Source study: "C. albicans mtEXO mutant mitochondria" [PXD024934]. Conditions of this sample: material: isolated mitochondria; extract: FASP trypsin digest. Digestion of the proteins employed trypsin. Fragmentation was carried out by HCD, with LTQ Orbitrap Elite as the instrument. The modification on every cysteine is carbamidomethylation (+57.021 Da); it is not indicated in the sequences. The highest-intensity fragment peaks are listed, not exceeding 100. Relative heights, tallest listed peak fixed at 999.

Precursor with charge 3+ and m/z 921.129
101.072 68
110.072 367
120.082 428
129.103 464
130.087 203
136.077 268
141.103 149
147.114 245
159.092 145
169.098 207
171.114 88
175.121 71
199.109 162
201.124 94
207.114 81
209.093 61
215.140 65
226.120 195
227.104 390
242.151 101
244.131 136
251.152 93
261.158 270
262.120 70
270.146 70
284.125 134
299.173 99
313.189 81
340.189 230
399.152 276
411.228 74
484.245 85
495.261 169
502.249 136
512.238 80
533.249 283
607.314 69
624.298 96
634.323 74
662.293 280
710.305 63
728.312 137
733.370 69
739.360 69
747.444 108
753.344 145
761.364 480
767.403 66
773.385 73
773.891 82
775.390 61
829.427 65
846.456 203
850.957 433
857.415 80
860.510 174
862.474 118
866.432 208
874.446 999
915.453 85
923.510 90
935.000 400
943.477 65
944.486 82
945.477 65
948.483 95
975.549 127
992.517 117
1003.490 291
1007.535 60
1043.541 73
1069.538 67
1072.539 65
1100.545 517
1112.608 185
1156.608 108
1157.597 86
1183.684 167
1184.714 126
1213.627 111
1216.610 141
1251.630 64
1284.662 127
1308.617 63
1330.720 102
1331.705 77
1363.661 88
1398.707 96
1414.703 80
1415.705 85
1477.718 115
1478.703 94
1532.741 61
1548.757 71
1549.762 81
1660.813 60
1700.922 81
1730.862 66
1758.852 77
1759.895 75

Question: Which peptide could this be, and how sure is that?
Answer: RFNDEVLPELANFNVHLEESFNK
Chance of being right: 99%

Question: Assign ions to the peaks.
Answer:
| m/z | ion |
|---|---|
| 110.07 | imm H |
| 120.08 | imm F |
| 129.10 | y1-H2O |
| 130.09 | y1-NH3 |
| 147.11 | y1 |
| 199.11 | int PE-CO |
| 209.09 | int PE-H2O |
| 227.10 | int PE |
| 244.13 | y2-NH3 |
| 251.15 | int HL |
| 261.16 | y2 |
| 262.12 | int FN |
| 299.17 | int LAN |
| 340.19 | int LPE |
| 411.23 | int PELA |
| 495.26 | y4 |
| 502.25 | y8 2+ |
| 533.25 | b4 |
| 607.31 | b10 2+ |
| 624.30 | y5 |
| 634.32 | b11-NH3 2+ |
| 662.29 | b5 |
| 733.37 | a6 |
| 739.36 | y12 2+ |
| 753.34 | y6 |
| 761.36 | b6 |
| 773.39 | b13 2+ |
| 773.89 | b13 2+ isotope |
| 846.46 | a7 |
| 857.42 | b7-NH3 |
| 866.43 | y7 |
| 874.45 | b7 |
| 915.45 | precursor-NH3 3+ |
| 948.48 | b16 2+ |
| 1003.49 | y8 |
| 1069.54 | b18 2+ |
| 1100.55 | b9 |
| 1213.63 | b10 |
| 1216.61 | y10 |
| 1284.66 | b11 |
| 1363.66 | y11 |
| 1398.71 | b12 |
| 1477.72 | y12 |
| 1548.76 | y13 |
| 1549.76 | y13 isotope |

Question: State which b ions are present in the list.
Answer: b4, b5, b6, b7, b9, b10, b11, b12, b13, b16 and b18.